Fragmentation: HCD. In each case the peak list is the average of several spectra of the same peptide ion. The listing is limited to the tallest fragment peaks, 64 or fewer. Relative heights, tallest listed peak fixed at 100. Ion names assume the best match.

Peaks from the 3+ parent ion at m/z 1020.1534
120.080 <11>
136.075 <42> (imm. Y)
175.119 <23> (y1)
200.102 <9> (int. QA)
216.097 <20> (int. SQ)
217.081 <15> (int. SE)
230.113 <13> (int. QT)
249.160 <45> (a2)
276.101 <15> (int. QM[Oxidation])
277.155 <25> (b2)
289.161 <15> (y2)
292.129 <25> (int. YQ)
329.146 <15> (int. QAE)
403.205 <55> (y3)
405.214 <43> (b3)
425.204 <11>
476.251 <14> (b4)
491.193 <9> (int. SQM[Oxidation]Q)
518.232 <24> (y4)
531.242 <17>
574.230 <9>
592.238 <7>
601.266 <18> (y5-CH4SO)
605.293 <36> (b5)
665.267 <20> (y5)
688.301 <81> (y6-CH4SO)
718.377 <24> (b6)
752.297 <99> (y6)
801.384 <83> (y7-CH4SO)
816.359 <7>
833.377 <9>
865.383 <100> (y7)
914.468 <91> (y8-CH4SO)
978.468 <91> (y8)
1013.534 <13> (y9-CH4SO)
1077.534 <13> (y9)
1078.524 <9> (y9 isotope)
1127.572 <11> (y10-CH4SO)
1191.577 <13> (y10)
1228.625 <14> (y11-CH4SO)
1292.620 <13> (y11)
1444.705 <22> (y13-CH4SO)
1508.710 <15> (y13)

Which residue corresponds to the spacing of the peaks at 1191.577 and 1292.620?
A gap of 101.043 fits threonine (T), residue mass 101.048.

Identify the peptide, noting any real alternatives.
LYQAELSQM[Oxidation]QTQISETNVILSM[Oxidation]DNNR - 99%

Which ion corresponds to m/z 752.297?
mz=752.297; ion=y6; description=the last 6 residues (SMDNNR), charge 1+

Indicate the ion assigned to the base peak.
For m/z 865.383, the assignment is y7: the last 7 residues (LSMDNNR), charge 1+.